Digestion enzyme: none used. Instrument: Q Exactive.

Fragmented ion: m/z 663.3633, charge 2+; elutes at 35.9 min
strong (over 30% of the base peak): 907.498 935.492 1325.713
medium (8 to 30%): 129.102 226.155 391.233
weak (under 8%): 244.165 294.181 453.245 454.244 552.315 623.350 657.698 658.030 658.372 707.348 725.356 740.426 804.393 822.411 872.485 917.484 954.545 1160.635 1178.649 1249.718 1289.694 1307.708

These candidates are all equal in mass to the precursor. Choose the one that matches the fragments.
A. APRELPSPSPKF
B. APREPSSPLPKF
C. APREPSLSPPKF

Best fit: B
Per candidate, the matched b and y ions number 6 for A, 8 for B and 6 for C.

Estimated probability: 0.99
Fragment ions: PK internal at 226.155 | y2 at 294.181 | y3 at 391.233 | b4 at 454.244 | b7-H2O at 707.348 | b7 at 725.356 | b8-H2O at 804.393 | b8 at 822.411 | y8 at 872.485 | a9 at 907.498 | b9-H2O at 917.484 | b9 at 935.492 | b11 at 1160.635 | precursor at 1325.713